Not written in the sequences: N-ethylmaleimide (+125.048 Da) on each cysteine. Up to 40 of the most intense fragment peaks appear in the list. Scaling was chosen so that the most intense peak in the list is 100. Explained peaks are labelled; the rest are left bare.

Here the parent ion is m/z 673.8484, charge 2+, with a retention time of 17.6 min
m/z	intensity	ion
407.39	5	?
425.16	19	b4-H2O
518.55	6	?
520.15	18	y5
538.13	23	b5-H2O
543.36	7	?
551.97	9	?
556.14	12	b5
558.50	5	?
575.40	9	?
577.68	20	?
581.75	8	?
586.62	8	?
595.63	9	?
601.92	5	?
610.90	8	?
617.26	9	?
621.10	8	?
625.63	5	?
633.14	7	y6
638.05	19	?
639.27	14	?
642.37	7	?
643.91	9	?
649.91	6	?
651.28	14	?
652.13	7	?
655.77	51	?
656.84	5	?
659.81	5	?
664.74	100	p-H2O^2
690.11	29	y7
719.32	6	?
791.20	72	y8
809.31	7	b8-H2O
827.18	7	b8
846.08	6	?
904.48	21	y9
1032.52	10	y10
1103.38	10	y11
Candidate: ENAQITGINTGTK, 0.99
PTMs: none
Elemental formula: C55H95N17O22
Calculated monoisotopic mass: 1345.6838 Da
Mass error: -1.1 ppm
Matched intensity: 55%
Bond coverage: 7 of 12
Order not shown by the fragments: E1-N2, N9-K13

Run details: The proteins underwent trypsin digestion. MS/MS on Orbitrap Fusion Lumos, fragmentation by CID. Fragment tolerance: 0.5 m/z.